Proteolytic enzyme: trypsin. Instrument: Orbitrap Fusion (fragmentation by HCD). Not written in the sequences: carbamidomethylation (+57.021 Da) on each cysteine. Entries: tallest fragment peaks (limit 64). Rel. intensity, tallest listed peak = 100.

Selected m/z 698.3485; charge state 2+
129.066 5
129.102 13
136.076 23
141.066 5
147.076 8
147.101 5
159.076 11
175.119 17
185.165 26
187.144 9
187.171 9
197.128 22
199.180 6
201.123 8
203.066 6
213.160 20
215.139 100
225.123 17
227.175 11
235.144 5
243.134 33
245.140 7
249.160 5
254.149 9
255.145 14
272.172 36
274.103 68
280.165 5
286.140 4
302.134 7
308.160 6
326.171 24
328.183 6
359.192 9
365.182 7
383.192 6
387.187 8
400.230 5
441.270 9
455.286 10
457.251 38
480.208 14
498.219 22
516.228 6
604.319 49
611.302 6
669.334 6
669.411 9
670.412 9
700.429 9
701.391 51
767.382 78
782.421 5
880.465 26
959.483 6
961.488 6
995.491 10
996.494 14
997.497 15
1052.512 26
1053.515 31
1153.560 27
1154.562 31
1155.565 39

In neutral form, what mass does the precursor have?
The value is 1394.682 Da, the product of (m/z − 1.00728) and 2.

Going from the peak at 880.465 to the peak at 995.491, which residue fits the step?
They sit 115.026 apart, and that matches aspartate (D) (residue mass 115.027).

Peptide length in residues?
Residue count: 12.

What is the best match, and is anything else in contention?
ELTGDIYFGQPR
Confidence in the match: 0.99

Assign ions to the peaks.
215.14 → a2
767.38 → y6
274.10 → internal TGD
604.32 → y5
1155.57 → y10 2nd isotope
457.25 → y4
272.17 → y2
243.13 → b2
1053.52 → y9 isotope
1154.56 → y10 isotope
1153.56 → y10
1052.51 → y9
880.47 → y7
326.17 → b3-H2O
136.08 → Y immonium
498.22 → b5-H2O
225.12 → b2-H2O
175.12 → y1
255.15 → y2-NH3
159.08 → internal TG
995.49 → y8
387.19 → internal LTGD
383.19 → b4-H2O
516.23 → b5
611.30 → b6-H2O
400.23 → y3
141.07 → internal TG-H2O
286.14 → internal GDI

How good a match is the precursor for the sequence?
Referenced to the computed m/z of 698.3488, the error is -0.4 ppm.

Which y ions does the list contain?
y1, y2, y3, y4, y5, y6, y7, y8, y9 and y10.